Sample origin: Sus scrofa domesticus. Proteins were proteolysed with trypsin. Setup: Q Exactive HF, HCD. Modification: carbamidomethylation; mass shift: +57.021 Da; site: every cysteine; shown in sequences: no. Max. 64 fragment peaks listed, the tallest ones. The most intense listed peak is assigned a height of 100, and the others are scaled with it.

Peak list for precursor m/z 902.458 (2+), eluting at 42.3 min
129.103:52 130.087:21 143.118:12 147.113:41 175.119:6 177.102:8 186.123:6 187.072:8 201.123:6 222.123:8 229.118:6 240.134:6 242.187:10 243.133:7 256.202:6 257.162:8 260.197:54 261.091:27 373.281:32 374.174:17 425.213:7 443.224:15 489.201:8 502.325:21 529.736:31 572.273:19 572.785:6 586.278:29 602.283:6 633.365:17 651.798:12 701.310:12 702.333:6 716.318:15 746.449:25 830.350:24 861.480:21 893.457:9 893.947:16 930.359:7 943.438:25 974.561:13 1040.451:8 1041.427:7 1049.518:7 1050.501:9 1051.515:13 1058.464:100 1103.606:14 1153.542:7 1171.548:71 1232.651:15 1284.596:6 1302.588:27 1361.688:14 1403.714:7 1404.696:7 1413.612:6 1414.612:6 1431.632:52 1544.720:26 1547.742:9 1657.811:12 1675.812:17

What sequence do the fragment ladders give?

Precursor m/z 902.458, charge 2+, neutral mass 1802.901 Da.

We read the y series from the C-terminus, starting from water plus a proton (19.018):
y1 147.113: +128.095 = K
y2 260.197: +113.084 = L/I
y3 373.281: +113.084 = L/I
y4 502.325: +129.044 = E
y5 633.365: +131.040 = M
y6 746.449: +113.084 = L/I
y7 861.480: +115.031 = D
y8 974.561: +113.081 = L/I
y9 1103.606: +129.045 = E
y10 1232.651: +129.045 = E
y11 1361.688: +129.037 = E
y13 1547.742: +186.054 = a gap that could be A + D, or E + G
y ion 1675.812: +128.070 = a gap that could be Q, or A + G
Spacing between the final y ion and MH+: 128.10 = K

b series, N-terminal end first, starting from the mass of a proton (1.007):
b2 186.123: +185.116 = a gap that could be G + K
b3 257.162: +71.039 = A
b ion 443.224: +186.062 = a gap that could be W, or A + D, or E + G
b ion 572.273: +129.049 = E
b ion 701.310: +129.037 = E
b ion 830.350: +129.040 = E
b ion 943.438: +113.088 = L/I
b ion 1058.464: +115.026 = D
b ion 1171.548: +113.084 = L/I
b ion 1302.588: +131.040 = M
b ion 1431.632: +129.044 = E
b ion 1544.720: +113.088 = L/I
b ion 1657.811: +113.091 = L/I
(MH+ - H2O) less the final b ion: 128.09 = K

Given the precursor mass, the b ion at 186.123 and the y ion at 1675.812 break bonds that are 57.02 apart: G

Reading, N- to C-terminus: KGA<gap 186.062>EEELDLMELLK (unresolved stretches are given as masses). I and L are not distinguished.

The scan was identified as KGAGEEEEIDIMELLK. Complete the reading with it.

Gap 186.062 -> GE (186.064)
Whole peptide: calculated 1802.897 Da, measured 1802.901.

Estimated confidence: 0.99
Marked peaks: y1 at 147.11, y2 at 260.20, y3 at 373.28, y4 at 502.33, y5 at 633.37, y6 at 746.45, y7 at 861.48, y8 at 974.56, y9 at 1103.61, y10 at 1232.65, y11 at 1361.69, y13 at 1547.74, y15 at 1675.81, b2 at 186.12, b3 at 257.16, b5 at 443.22, b6 at 572.27, b7 at 701.31, b8 at 830.35, b9 at 943.44, b10 at 1058.46, b10^2 at 529.74, b11 at 1171.55, b11^2 at 586.28, b12 at 1302.59, b12^2 at 651.80, b13 at 1431.63, b13^2 at 716.32, b14 at 1544.72, b15 at 1657.81, y1-18 at 129.10, y1-17 at 130.09, y2-18 at 242.19, b3-17 at 240.13, b5-18 at 425.21, b10-18 at 1040.45, b11-18 at 1153.54, b13-18 at 1413.61, b13-17 at 1414.61, precursor-18^2 at 893.46, precursor-17^2 at 893.95, int(GE) at 187.07, int(ID-28) at 201.12, int(ID) at 229.12, int(EI) at 243.13, int(ME) at 261.09, int(IME) at 374.17, int(DIME) at 489.20